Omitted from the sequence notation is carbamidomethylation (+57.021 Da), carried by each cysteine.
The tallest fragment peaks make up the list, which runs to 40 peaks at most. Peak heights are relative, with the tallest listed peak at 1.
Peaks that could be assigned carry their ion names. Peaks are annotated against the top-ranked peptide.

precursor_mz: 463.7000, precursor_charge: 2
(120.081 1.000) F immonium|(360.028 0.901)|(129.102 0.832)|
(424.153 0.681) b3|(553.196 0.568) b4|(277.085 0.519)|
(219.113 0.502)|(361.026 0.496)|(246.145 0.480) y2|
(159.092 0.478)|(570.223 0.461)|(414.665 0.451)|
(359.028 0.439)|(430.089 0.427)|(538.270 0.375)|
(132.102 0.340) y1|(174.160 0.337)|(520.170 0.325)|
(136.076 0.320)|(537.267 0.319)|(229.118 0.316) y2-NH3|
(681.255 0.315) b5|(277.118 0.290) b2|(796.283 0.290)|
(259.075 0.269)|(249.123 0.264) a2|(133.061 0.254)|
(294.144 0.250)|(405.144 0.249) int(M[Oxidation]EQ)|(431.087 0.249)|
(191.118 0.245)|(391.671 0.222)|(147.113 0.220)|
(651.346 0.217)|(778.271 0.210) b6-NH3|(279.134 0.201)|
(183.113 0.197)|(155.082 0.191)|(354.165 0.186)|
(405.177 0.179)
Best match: FEM[Oxidation]EQNL
How sure: firm
Not ruled out: nothing close
Chemical formula: C39H59N9O15S
Calculated mass: 925.3851 Da
Error: +0.3 ppm
Protein: Keratin, type I cytoskeletal 9 (KRT9, P35527)
Location: 243-249
Termini: one end was not made by the enzyme
Order taken from the database: F1-E2

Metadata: Source organism: Lodderomyces parapsilosis CDC317. Recorded for this sample: strain: CDC 317 (ATCC MYA-4646); material: biofilm-derived extracellular vesicles; medium: RPMI 1640; time: 48 h biofilm; setting: biofilm in roller bottles, 37 °C. Enzymatic digestion was performed using trypsin. Run on Q Exactive.